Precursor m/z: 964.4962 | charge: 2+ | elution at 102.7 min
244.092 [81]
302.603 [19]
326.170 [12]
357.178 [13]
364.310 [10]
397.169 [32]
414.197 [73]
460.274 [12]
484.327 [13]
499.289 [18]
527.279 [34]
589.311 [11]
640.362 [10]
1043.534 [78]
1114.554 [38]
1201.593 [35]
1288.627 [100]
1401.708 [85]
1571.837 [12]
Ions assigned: 244.092 is b2, 326.170 is internal PEV, 357.178 is b3, 397.169 is b4-NH3, 414.197 is b4, 460.274 is y4, 499.289 is a5, 527.279 is b5, 589.311 is y5, 640.362 is b6, 1043.534 is y9, 1114.554 is y10, 1201.593 is y11, 1288.627 is y12, 1401.708 is y13, 1571.837 is y15
Leading candidate: DQLGIISSAPEVEELAEK
Match confidence: 99%
Also possible: nothing close
Modified residues: none | Formula: C83H138N20O32 | Calculated monoisotopic mass: 1926.9786 Da | Share of listed intensity explained: 94% | Bonds covered: 10 of 17 | Protein match: Glycerol kinase GlpK (glpK, A0ACD4B1M4) | Measured neutral mass: 1926.978 Da | Order taken from the database: D1-Q2, P10-E13, L15-K18

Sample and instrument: The sample analysed here came from Microbacterium sp. Sample conditions: strain: Viu2A. Protein cleavage by trypsin. Instrument = Q Exactive HF.